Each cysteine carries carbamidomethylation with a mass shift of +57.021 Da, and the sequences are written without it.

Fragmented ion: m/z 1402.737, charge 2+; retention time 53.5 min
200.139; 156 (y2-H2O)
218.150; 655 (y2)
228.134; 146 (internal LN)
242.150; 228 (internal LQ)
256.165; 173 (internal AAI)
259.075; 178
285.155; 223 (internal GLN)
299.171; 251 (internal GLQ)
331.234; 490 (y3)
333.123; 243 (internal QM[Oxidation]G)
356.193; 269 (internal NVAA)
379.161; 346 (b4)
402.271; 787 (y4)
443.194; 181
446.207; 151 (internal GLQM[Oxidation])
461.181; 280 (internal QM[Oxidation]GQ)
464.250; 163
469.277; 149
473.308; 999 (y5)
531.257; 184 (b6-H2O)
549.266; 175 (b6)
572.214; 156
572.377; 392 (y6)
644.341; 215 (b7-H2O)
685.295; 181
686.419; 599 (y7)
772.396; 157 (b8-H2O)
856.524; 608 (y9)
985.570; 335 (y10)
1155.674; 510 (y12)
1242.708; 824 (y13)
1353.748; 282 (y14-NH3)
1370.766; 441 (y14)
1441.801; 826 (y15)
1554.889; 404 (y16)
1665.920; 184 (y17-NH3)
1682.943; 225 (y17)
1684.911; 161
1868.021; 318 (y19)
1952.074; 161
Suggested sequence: ASYGIGLQM[Oxidation]GQQLAQSGLEGLNVAAIAK, probability 99%
Bonds covered: 17 of 27; Measured neutral mass: 2803.459 Da; Order taken from the database: A1-G4, I5-G6, L7-M9, G10-Q11, G17-L18, G20-L21, A27-K28

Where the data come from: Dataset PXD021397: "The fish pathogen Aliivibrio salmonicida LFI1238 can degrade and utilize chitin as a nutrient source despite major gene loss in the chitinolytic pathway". This sample is of Aliivibrio salmonicida LFI1238 origin. The sample: strain: LFI1238; medium: minimal medium with 1% beta-chitin as sole carbon source; time: mid-exponential phase. Digested with trypsin. Mass spectrometer Q Exactive, fragmentation HCD.